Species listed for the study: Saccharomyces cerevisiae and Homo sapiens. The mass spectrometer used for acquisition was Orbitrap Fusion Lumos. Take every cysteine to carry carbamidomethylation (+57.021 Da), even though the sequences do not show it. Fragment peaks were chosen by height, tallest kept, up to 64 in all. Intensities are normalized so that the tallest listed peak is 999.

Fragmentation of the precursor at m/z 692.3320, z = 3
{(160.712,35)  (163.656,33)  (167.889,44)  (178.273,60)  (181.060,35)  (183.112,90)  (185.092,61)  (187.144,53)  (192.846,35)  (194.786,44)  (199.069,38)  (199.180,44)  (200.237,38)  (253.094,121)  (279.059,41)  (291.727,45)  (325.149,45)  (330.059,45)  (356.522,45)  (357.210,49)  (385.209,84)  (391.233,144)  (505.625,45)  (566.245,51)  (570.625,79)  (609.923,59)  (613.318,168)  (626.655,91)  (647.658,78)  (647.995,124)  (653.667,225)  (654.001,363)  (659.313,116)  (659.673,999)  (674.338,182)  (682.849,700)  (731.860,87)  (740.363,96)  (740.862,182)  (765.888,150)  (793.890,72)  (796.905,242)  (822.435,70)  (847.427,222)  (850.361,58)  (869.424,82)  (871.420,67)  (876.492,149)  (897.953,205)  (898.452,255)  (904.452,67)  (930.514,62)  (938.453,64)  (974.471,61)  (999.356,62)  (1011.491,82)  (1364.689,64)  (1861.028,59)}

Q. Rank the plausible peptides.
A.
1. S(+79.97)ITTIDPNNYDKNKPFK: almost certain

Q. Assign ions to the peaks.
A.
mz,ion
183.11,b2-H3PO4+
253.09,a2+
385.21,b4-H3PO4+
391.23,y3+
613.32,b6-H3PO4+
659.67,p-H3PO4+++
674.34,y11-NH3++
682.85,y11++
740.36,y12++
793.89,b14-H3PO4++
796.91,y13++
847.43,y14++
876.49,y7+
897.95,y15++
898.45,y15++ M+1
938.45,b9-H3PO4+
1364.69,y11+

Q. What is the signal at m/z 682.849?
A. For m/z 682.849, the assignment is y11++: the last 11 residues (PNNYDKNKPFK), charge 2+.

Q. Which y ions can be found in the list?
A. y3, y7, y11, y12, y13, y14 and y15.

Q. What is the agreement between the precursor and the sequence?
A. The m/z should be 692.3330 in theory, so the error is -1.5 ppm.

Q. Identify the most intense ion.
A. The ion p-H3PO4+++ accounts for m/z 659.673: the whole peptide after loss of phosphoric acid.